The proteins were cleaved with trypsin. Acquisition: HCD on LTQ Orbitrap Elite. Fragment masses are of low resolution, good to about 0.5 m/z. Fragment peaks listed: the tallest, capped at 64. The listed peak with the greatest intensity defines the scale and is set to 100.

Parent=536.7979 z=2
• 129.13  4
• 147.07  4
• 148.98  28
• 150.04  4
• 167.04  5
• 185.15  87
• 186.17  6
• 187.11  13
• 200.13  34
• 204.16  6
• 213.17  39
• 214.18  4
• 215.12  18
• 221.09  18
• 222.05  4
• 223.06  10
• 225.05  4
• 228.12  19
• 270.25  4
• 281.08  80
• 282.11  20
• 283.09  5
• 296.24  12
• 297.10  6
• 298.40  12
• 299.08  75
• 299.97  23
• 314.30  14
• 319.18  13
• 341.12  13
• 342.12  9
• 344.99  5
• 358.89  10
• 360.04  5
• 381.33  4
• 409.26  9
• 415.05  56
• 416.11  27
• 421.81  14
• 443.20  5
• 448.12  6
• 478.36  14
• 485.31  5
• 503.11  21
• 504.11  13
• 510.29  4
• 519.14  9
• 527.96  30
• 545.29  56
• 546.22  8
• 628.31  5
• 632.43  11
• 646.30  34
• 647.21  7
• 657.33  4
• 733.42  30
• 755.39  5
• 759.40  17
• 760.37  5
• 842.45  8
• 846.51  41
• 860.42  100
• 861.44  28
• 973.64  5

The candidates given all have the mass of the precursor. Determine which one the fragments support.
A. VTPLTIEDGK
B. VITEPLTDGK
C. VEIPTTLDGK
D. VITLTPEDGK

D, sequence VITLTPEDGK. Matched b and y ions: 7 for A, 9 for B, 5 for C and 12 for D.

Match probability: 99%
Fragment ions: y8 860.42; a2 185.15; y5 545.29; b2 213.17; y6 646.30; precursor-H2O 2+ 527.96; y8 M+1 861.44; y7 759.40; y8-H2O 2+ 421.81; y9-H2O 2+ 478.36; b3 314.30; y3 319.18; y2-NH3 187.11; b3-H2O 296.24; b4-H2O 409.26; y8-H2O 842.45; y5 M+1 546.22; y6 M+1 647.21; y2 204.16; y4 448.12; y6-H2O 628.31; y7 M+1 760.37; y9 973.64; b5-H2O 510.29; y1 147.07; y1-H2O 129.13